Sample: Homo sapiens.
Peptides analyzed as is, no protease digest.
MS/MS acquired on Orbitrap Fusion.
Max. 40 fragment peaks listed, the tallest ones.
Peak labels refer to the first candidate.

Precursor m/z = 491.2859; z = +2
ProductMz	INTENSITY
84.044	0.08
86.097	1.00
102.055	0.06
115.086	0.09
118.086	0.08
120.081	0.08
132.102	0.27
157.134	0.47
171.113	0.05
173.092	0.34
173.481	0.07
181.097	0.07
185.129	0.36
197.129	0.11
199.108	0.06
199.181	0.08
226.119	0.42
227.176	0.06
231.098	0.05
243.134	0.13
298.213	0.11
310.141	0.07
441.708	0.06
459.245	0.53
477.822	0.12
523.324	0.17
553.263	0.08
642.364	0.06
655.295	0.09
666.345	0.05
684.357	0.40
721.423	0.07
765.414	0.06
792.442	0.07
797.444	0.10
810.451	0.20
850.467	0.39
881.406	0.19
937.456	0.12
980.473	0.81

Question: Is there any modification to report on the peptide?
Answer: No modification to report.

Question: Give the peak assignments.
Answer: imm. E-H2O 84.044, imm. L/I 86.097, imm. E 102.055, y1 132.102, a2 157.134, int(PT-CO) 171.113, int(PT-H2O) 181.097, b2 185.129, int(PT) 199.108, int(IL-CO) 199.181, int(PQ) 226.119, int(IL) 227.176, int(TE) 231.098, y2-H2O 243.134, b3 298.213, y4 459.245, b5 523.324, int(PQPTE) 553.263, y6-H2O 666.345, y6 684.357, b7 721.423, y7 797.444, b8 850.467

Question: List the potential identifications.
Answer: AILPQPTEI (confidence 0.99)

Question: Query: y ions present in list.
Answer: y1, y4, y6 and y7.